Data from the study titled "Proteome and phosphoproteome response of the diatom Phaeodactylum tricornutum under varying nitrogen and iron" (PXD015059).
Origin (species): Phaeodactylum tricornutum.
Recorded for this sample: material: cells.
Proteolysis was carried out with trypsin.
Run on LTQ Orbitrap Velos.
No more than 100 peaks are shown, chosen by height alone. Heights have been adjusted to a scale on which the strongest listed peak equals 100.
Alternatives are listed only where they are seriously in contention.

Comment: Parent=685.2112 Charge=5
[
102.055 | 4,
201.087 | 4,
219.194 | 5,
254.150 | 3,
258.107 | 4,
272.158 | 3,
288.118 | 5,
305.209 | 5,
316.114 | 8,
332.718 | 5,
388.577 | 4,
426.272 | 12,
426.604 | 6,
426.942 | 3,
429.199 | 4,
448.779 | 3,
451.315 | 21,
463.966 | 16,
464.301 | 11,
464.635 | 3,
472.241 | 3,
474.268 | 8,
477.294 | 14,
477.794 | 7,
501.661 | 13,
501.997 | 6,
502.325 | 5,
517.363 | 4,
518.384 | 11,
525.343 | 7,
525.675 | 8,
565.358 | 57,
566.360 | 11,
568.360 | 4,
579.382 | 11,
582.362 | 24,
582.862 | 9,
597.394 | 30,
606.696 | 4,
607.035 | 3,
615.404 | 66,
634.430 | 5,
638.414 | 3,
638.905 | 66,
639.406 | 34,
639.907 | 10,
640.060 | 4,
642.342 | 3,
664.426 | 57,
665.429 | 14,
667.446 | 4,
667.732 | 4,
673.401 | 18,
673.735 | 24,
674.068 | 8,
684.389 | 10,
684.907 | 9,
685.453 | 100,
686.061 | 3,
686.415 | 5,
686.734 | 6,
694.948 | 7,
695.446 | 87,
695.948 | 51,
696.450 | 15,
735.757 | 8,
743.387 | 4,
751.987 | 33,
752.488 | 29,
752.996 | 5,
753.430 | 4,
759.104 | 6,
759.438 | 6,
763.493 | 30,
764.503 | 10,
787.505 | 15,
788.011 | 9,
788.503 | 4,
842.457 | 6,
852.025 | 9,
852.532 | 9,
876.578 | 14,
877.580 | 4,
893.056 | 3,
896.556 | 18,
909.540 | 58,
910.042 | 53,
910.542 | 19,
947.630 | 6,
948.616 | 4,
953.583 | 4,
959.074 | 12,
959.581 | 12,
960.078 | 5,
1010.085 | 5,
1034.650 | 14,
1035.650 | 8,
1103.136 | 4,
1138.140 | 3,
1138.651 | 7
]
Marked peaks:
- y1, 451.315
- y2, 565.358
- y3, 664.426
- y3^2, 332.718
- y4, 763.493
- y5, 876.578
- y7, 1034.650
- b3, 953.583
- b3^2, 477.294
- b5^2, 582.362
- b6^2, 638.905
- b7^2, 695.446
- b8^2, 751.987
- b9^2, 787.505
- b10^2, 852.025
- b11^2, 909.540
- b12^2, 959.074
- b16^2, 1138.140
- int(AE), 201.087
- int(ALS-H2O), 254.150
- int(GEA), 258.107
- int(ALS), 272.158
- int(TGE), 288.118
- int(AED), 316.114
- int(LVVN), 426.272
- int(IAED), 429.199
- immonium E, 102.055
- whole tag, 305.209
- b3^2 13C, 477.794
- y2 13C, 566.360
- b5^2 13C, 582.862
- b6^2 13C, 639.406
- b6^2 13C2, 639.907
- y3 13C, 665.429
- b7^2 13C, 695.948
- b7^2 13C2, 696.450
- b8^2 13C, 752.488
- b8^2 13C2, 752.996
- y4 13C, 764.503
- b9^2 13C, 788.011
- b10^2 13C, 852.532
- y5 13C, 877.580
- b11^2 13C, 910.042
- b11^2 13C2, 910.542
- b12^2 13C, 959.581
- b12^2 13C2, 960.078
- y7 13C, 1035.650
- b16^2 13C, 1138.651
Top hit: (+304.21)-TK(+304.21)DPLLIIAEDVTGEALSALVVNK(+304.21)
Confidence in the match: confident
Alternative assignments: none in contention
Modifications: an iTRAQ 8-plex tag on the N-terminus, an iTRAQ 8-plex tag on K2 and an iTRAQ 8-plex tag on K24
Molecular formula: C133[13C]21H265N36[15N]3O46
Theoretical neutral mass: 3421.0212 Da
Precursor error: -0.4 ppm
Share of listed intensity explained: 63%
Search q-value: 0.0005
Organism: Phaeodactylum tricornutum
Measured neutral mass: 3421.020 Da
Order not fixed by the main ion series: T1-D3, P4-L5, T13-A16, S18-A19